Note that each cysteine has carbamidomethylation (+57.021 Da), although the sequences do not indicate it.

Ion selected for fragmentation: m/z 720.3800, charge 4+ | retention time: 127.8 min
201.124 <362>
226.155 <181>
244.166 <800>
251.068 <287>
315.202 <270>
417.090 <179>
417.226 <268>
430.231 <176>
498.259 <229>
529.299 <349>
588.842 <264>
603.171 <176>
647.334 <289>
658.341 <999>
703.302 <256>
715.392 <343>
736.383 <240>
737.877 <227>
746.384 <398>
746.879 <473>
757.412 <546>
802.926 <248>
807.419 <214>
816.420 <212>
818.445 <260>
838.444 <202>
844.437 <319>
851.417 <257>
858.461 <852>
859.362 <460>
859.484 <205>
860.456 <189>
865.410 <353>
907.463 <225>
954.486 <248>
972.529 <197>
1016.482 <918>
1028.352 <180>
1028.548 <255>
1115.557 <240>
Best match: KNHEEEVKGLQAQIASSGLTVEVDAPK at M+1
How sure: 90%
Modifications: none
Chemical formula: C123H205N35O44
Theoretical neutral mass: 2876.4880 Da
Share of listed intensity explained: 43%
Protein: Keratin, type I cytoskeletal 18 (KRT18, P05783)
Precursor neutral mass: 2877.491 Da (M+1 peak)
Order not fixed by the main ion series: K1-Q13, S16-L19, P26-K27
Identified fragments: 226.155 y2-H2O, 244.166 y2, 315.202 y3, 430.231 y4, 529.299 y5, 658.341 y6, 737.877 b13-NH3++, 746.384 b13++, 746.879 b13++ M+1, 757.412 y7, 802.926 b14++, 838.444 b15++, 858.461 y8

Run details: Origin (species): Homo sapiens. Sample details: material: colon mucosa biopsy (sigmoid); clinical group: ulcerative colitis (non-inflamed tissue); method: nanoLC C18, Q Exactive Plus, positive DDA, label-free. Protease used: trypsin. Fragmentation method: HCD.